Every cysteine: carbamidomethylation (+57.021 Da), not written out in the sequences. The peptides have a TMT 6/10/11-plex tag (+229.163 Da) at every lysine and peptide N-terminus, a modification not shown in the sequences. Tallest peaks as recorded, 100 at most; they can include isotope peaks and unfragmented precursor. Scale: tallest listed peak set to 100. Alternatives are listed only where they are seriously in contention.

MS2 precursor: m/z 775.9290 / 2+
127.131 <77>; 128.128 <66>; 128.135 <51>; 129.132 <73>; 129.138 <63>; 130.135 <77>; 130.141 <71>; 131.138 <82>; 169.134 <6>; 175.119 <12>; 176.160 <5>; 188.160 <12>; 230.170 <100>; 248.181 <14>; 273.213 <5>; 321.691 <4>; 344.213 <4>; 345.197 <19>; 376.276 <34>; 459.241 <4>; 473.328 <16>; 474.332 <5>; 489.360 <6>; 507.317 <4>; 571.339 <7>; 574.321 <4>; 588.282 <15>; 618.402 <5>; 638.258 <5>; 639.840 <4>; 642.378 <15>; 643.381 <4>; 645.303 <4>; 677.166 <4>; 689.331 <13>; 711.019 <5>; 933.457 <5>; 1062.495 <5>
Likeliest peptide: DNETLMELK
ID confidence: 0.99
PTMs: only the fixed ones | Theoretical neutral mass: 1549.8427 Da | Intensity explained: 84% | Backbone bonds with an ion: 7 of 8 | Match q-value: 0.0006 | Organism: Mus musculus | Stretches of unproven order: L5-M6
What each peak is: 376.276 y1 +K, 489.360 y2 +L, 618.402 y3 +E, 345.197 b1 +D, 459.241 b2 +N, 588.282 b3 +E, 689.331 b4 +T, 933.457 b6 +LM, 1062.495 b7 +E, 230.170 intact tag, 127.131 reporter ion, 128.128 reporter ion, 128.135 reporter ion, 129.132 reporter ion, 129.138 reporter ion, 130.135 reporter ion, 130.141 reporter ion, 131.138 reporter ion

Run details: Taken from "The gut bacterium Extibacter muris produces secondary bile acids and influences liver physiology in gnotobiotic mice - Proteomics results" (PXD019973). Source organism: Mus musculus. The peptides come from proteins digested with trypsin. MS/MS acquired on Q Exactive HF.